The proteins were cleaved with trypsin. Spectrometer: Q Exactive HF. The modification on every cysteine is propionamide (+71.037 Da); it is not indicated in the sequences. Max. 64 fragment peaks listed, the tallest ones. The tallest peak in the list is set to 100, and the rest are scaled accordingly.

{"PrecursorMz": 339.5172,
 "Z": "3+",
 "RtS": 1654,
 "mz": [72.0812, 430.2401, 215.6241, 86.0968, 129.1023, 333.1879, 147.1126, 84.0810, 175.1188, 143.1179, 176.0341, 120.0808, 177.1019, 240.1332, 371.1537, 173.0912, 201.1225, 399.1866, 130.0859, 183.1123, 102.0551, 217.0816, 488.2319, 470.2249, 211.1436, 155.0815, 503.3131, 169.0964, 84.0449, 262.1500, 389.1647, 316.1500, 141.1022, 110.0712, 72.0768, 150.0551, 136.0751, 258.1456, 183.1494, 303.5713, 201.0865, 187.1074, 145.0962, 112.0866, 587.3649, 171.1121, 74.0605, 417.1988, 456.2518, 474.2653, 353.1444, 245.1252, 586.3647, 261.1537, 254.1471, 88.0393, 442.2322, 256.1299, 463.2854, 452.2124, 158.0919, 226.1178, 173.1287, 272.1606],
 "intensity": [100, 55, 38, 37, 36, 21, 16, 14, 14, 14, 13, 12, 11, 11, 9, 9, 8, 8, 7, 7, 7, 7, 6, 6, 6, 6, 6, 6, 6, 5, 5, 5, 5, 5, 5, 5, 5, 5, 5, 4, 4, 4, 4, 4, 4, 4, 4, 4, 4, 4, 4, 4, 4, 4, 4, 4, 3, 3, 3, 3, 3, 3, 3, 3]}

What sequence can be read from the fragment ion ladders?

The precursor appears at m/z 339.5172 with charge 3+; its neutral mass is 1015.530 Da.

The y series goes from the C-terminus, and its starting value is water plus a proton (19.018):
y1 175.1188: +156.1010 = R
y2 262.1500: +87.0312 = S
y3 333.1879: +71.0379 = A
y4 430.2401: +97.0522 = P
What remains between the final y ion and the whole peptide (MH+)? 586.30 = a gap, left open

b series, read from the N-terminus, beginning at a proton (1.007):
b2 217.0816: +216.0743 = a gap, perhaps D + T, or E + S
b3 316.1500: +99.0684 = V
b4 417.1988: +101.0488 = T
b5 488.2319: +71.0331 = A

Across the two ladders, b 488.2319 to the complement of y 430.2401: 99.07 = V

Reading, N- to C-terminus: <gap 216.0743>VTAVPASR (unresolved stretches are given as masses).

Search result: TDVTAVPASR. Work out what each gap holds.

Gap 216.0743 -> TD (216.075)
Its calculated mass is 1015.530 Da, and the precursor gives 1015.530.

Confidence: confident
Fragment assignments:
imm V 72.0812
a1 74.0605
imm D 88.0393
imm R-NH3 112.0866
internal PA-CO 141.1022
internal AV-CO 143.1179
internal TA-CO 145.0962
internal TA-H2O 155.0815
y1-NH3 158.0919
internal PA 169.0964
internal AV 171.1121
internal TA 173.0912
internal VT-CO 173.1287
y1 175.1188
internal VT-H2O 183.1123
internal VT 201.1225
y4^2 215.6241
b2 217.0816
y2-NH3 245.1252
internal PAS 256.1299
y2 262.1500
internal VTA 272.1606
b3 316.1500
y3 333.1879
b4-H2O 399.1866
b4 417.1988
y4 430.2401
b5-H2O 470.2249
b5 488.2319